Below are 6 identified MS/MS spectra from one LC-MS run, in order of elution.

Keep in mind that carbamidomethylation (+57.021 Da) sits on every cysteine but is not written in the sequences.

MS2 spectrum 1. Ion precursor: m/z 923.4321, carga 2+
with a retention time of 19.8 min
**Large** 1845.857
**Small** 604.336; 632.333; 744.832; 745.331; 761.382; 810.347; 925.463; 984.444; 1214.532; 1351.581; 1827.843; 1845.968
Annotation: 632.333 [b5] | 744.832 [y13^2] | 745.331 [y13^2 isotope] | 761.382 [b6] | 810.347 [y14^2] | 984.444 [y9] | 1214.532 [y11] | 1351.581 [y12] | 1845.857 [precursor]
Proposed sequence: LIMHHETSGSATNYER [fairly confident, 90%]

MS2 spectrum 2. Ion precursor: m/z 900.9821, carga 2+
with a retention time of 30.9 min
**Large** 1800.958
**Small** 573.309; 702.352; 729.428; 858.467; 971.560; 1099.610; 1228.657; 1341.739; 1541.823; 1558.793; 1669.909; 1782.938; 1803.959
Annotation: 573.309 [b5] | 702.352 [b6] | 729.428 [y6] | 858.467 [y7] | 971.560 [y8] | 1099.610 [y9] | 1228.657 [y10] | 1341.739 [y11] | 1541.823 [y13] | 1669.909 [y14] | 1800.958 [precursor]
Proposed sequence: MKAELEQLETVERPK [fairly confident, 90%]
From protein: Transcription elongation factor GreA (greA, A0A3M7LEQ0)

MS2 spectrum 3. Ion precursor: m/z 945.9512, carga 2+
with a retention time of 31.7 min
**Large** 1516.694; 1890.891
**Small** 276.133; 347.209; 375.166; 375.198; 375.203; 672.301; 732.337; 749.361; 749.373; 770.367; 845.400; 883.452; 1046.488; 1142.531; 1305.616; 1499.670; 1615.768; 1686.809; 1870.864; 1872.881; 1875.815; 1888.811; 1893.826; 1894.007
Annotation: 276.133 [b3] | 347.209 [a4] | 375.166 [int. PNY] | 375.203 [b4] | 672.301 [int. PNYPAE] | 732.337 [b7-NH3] | 749.361 [b7] | 845.400 [y7] | 1046.488 [b10] | 1142.531 [y10] | 1305.616 [y11] | 1499.670 [y13-NH3] | 1516.694 [y13] | 1615.768 [b15] | 1686.809 [y15] | 1890.891 [precursor]
Proposed sequence: GFAVPNYPAEPKNDDEK [fairly confident, 90%]

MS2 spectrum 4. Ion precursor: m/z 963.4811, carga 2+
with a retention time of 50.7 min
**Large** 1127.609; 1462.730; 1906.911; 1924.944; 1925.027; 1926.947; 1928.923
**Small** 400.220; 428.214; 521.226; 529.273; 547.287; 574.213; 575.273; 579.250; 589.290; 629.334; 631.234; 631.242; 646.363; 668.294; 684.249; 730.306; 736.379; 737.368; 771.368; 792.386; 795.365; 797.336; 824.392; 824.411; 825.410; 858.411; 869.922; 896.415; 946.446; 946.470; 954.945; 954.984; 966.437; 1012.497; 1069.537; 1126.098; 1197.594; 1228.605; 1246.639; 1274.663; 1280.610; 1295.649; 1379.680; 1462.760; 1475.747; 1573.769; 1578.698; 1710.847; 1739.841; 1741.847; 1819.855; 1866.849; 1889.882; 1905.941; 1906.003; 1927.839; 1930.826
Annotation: 400.220 [b4] | 529.273 [b5-H2O] | 547.287 [b5] | 575.273 [y9-NH3^2] | 629.334 [b6-NH3] | 646.363 [b6] | 737.368 [y5] | 824.411 [y6] | 825.410 [y6 isotope] | 858.411 [b8-NH3] | 954.984 [precursor-NH3^2] | 1280.610 [y10] | 1379.680 [y11] | 1741.847 [y14]
Proposed sequence: AINTFVNDNLSNWYVR [fairly confident, 90%]
From protein: Isoleucine--tRNA ligase (ileS, A0A3M7TE46)

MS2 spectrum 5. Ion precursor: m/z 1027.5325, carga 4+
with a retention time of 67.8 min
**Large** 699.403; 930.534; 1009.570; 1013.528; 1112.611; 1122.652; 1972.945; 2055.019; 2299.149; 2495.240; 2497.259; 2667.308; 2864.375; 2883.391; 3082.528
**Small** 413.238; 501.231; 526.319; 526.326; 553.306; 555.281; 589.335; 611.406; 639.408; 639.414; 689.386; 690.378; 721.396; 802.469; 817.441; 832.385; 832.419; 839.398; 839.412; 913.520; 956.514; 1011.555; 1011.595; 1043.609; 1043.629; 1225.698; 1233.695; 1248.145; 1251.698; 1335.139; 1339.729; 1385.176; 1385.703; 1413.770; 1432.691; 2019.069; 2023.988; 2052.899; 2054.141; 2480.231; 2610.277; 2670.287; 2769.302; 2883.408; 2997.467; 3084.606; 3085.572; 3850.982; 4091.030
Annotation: 832.419 [y23^3] | 839.412 [y7] | 956.514 [b10] | 1013.528 [b11] | 1112.611 [b12] | 1225.698 [b13] | 1248.145 [y23^2] | 1339.729 [b14] | 1432.691 [y27-H2O^2] | 2019.069 [b21-H2O] | 2299.149 [y21] | 2495.240 [y23] | 2610.277 [y24] | 2667.308 [y25] | 2864.375 [y27-H2O]
Proposed sequence: GTVATGRIEAGVINTGDPVDIVGMGDEKLTSTITGVEMFR [fairly confident, 90%]
From protein: Elongation factor Tu (tuf, A0A3M7TJ53)
Probably mixed in: ALLDILYQIPNVPNELVK [z=2] - 413.238 [b4] | 526.326 [b5] | 639.408 [b6] | 699.403 [y6] | 802.469 [b7] | 930.534 [b8] | 1009.570 [y9] | 1043.609 [b9] | 1122.652 [y10] | 1413.770 [y12]

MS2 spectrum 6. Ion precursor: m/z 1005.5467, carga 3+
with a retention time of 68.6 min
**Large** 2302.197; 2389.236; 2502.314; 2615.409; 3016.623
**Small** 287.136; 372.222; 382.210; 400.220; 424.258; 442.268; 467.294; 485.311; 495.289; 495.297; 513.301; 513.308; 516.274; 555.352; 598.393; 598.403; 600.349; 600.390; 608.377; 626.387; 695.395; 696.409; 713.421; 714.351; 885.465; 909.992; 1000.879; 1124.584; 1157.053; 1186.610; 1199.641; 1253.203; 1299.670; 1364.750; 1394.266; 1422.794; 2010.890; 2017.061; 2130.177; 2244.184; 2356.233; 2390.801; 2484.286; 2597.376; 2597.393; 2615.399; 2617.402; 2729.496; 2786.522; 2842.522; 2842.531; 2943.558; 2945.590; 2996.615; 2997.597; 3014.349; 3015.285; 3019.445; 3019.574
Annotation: 287.136 [b4] | 372.222 [a5] | 382.210 [b5-H2O] | 400.220 [b5] | 485.311 [a6] | 495.289 [b6-H2O] | 513.301 [b6] | 598.393 [a7] | 608.377 [b7-H2O] | 626.387 [b7] | 713.421 [b8] | 714.351 [y5] | 885.465 [b10] | 1186.610 [y20-NH3^2] | 1299.670 [y22-NH3^2] | 1364.750 [y23^2] | 2017.061 [y16] | 2130.177 [y17] | 2302.197 [y19] | 2389.236 [y20] | 2484.286 [y21-H2O] | 2502.314 [y21] | 2597.393 [y22-H2O] | 2615.399 [y22] | 2842.522 [y25] | 2943.558 [y26]
Proposed sequence: ATGGLLISGDISLILKDYINKDQFYEK [fairly confident, 90%]

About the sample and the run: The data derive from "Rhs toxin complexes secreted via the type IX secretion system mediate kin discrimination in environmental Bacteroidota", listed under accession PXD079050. Sample species: Chryseobacterium nematophagum. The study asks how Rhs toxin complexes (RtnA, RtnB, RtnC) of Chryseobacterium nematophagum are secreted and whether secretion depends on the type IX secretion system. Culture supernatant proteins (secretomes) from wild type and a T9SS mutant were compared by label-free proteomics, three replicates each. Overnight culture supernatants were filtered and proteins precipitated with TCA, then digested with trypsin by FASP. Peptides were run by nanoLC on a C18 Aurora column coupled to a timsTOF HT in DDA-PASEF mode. Sample conditions: material: culture supernatant (secreted proteins); time: overnight culture; extract: TCA precipitation. For digestion, trypsin was used. The experiment used timsTOF HT as its mass spectrometer.